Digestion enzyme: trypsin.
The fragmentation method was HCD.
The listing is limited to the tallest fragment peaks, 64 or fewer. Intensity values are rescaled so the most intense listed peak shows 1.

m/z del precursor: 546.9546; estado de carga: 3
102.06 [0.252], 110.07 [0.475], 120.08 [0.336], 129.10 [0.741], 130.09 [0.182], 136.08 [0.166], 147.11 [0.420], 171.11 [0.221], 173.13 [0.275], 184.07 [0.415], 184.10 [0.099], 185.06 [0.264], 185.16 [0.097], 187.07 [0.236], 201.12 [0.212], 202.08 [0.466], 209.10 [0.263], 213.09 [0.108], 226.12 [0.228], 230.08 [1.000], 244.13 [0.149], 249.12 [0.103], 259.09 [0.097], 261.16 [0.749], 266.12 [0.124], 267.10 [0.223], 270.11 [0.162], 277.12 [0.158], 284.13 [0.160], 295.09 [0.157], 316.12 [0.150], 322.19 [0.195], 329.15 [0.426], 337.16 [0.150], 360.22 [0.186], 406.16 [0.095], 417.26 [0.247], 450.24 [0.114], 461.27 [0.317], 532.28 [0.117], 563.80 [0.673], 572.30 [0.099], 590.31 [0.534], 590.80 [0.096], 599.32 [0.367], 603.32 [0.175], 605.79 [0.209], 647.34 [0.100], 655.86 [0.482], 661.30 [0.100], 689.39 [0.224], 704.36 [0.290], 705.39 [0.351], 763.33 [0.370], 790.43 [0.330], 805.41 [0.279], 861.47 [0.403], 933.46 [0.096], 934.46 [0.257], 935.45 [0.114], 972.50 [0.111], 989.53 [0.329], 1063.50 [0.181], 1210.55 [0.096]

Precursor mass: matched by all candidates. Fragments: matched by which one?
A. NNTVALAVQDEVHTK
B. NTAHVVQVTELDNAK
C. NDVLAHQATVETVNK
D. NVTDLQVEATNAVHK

Candidate C, NDVLAHQATVETVNK.

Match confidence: high, 99%
What each peak is:
y1	147.11
y2	261.16
y3	360.22
y4	461.27
y5	590.31
y6	689.39
y7	790.43
y8	861.47
y9	989.53
y10++	563.80
y11++	599.32
y12++	655.86
y13++	705.39
b2	230.08
b3	329.15
y1-H2O	129.10
y1-NH3	130.09
y2-NH3	244.13
y5-H2O	572.30
y9-NH3	972.50
y11-NH3++	590.80
y12-NH3++	647.34
a2	202.08
TV-CO internal	173.13
TV internal	201.12
AH internal	209.10
HQ internal	266.12
LAH internal	322.19
AHQ internal	337.16
LAHQ internal	450.24
E immonium	102.06
H immonium	110.07